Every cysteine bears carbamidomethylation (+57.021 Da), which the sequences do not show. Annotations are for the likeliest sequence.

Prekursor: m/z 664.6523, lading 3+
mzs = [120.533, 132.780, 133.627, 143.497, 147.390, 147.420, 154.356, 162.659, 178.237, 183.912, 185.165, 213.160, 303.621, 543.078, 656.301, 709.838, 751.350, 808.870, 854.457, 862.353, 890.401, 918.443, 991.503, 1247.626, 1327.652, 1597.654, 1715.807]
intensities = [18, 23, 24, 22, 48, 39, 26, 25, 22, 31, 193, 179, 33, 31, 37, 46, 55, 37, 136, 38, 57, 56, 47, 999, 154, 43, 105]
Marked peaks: 918.443 y9; 709.838 y13^2; 890.401 y16^2 +VDM[Oxidation]; 213.160 b2 +LV; 991.503 y10-CH4SO; 185.165 a2
Interpretation: LVVDM[Oxidation]PEHHPGNLGGTM[Oxidation]R (0.60)

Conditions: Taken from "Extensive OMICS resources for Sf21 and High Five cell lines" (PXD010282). Species in the dataset: Spodoptera frugiperda and Trichoplusia ni. Sample details: strain: High Five; material: cells; extract: tryptic peptides, high pH reversed-phase prefractionated; method: MaxQuant Andromeda peak list, HCD FTMS. Digest: trypsin. Fragments with a clear isotope pattern were recalculated as singly charged ions.